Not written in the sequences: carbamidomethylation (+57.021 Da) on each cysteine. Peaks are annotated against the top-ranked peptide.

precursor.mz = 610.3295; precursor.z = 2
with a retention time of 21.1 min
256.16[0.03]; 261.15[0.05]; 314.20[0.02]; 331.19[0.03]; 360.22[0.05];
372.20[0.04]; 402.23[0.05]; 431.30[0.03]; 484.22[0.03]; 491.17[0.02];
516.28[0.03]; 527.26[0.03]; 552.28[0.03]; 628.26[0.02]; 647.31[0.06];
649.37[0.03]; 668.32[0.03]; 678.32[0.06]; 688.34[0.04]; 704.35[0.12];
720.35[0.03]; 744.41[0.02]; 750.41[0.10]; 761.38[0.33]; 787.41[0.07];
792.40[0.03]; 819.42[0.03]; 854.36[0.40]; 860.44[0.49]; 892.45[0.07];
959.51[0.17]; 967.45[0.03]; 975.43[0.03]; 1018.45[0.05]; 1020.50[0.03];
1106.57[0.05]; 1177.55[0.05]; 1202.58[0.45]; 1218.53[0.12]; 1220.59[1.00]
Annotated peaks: y3 = 331.19; y4 = 402.23; y8 = 704.35; y9 = 761.38; y10 = 860.44; y11 = 959.51; y12 = 1106.57
Call: LFVVGGSSAAPSK (prob. 99%)
Modified residues: none
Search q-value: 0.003
Protein: Calnexin (PDIGIT_LOCUS5204, A0A9W4U9Y6)
Location: 510-522
Protein's organism: Periconia digitata
Precursor neutral mass: 1218.644 Da
Cleavage: one end was not made by the enzyme

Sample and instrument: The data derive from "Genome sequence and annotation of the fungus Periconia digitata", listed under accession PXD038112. Taxon: Periconia digitata. The protease here was trypsin. Spectra were acquired on timsTOF Pro.